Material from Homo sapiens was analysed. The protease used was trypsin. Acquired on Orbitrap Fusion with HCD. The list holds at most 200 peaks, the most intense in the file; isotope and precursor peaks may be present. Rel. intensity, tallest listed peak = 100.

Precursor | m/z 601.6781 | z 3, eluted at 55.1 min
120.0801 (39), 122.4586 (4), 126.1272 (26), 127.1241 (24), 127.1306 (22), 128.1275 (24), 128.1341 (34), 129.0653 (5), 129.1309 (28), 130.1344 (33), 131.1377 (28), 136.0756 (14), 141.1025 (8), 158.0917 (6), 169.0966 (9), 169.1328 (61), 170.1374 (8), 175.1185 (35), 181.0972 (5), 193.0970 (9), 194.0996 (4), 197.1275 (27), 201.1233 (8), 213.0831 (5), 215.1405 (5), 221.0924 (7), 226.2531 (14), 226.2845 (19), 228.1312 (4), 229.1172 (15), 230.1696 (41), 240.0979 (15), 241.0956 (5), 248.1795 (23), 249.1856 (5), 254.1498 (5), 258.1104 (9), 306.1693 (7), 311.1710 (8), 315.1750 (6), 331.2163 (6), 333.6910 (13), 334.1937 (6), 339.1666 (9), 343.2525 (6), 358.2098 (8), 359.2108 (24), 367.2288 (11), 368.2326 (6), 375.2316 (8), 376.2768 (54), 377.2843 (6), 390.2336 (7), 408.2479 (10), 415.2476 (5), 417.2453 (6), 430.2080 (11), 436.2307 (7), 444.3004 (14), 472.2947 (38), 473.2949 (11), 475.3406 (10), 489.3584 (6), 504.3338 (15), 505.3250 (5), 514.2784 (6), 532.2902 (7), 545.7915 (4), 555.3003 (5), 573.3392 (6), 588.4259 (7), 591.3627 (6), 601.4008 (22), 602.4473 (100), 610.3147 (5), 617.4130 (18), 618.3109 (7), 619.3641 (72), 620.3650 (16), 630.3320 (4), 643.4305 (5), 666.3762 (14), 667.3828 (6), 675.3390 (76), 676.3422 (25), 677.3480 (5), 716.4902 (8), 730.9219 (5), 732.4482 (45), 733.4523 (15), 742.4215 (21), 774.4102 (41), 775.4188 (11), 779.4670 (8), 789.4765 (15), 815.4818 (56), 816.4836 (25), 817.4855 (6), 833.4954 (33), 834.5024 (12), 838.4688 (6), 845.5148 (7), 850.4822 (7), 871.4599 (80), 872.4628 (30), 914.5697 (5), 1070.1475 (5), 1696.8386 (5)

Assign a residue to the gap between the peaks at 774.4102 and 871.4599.
Measured gap 97.0497 versus residue mass 97.0528: a match to proline (P).

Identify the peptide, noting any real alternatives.
(+229.16)-EIFLTVPVGGGESLR [99%]

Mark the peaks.
871.4599: y(9)+ | 675.3390: y(7)+ | 619.3641: b(3)+ | 169.1328: internal VP-CO | 815.4818: b(5)-H2O+ | 732.4482: b(4)+ | 774.4102: y(8)+ | 230.1696: whole tag | 120.0801: imm. F | 472.2947: b(2)+ | 175.1185: y(1)+ | 128.1341: reporter | 130.1344: reporter | 833.4954: b(5)+ | 872.4628: y(9)+ iso1 | 131.1377: reporter | 129.1309: reporter | 197.1275: internal VP | 126.1272: reporter | 816.4836: b(5)-H2O+ iso1 | 676.3422: y(7)+ iso1 | 359.2108: b(1)+ | 127.1241: reporter | 128.1275: reporter | 127.1306: reporter | 620.3650: b(3)+ iso1 | 733.4523: b(4)+ iso1 | 444.3004: a(2)+ | 666.3762: y(13)++ | 834.5024: b(5)+ iso1 | 473.2949: b(2)+ iso1 | 775.4188: y(8)+ iso1 | 375.2316: y(3)+ | 311.1710: internal PVGG | 201.1233: internal TV | 358.2098: y(3)-NH3+ | 170.1374: internal VP-CO iso1 | 436.2307: y(9)++ | 618.3109: y(6)+ | 591.3627: a(3)+ | 158.0917: y(1)-NH3+ | 331.2163: a(1)+ | 817.4855: b(5)-H2O+ iso2 | 254.1498: internal PVG | 677.3480: y(7)+ iso2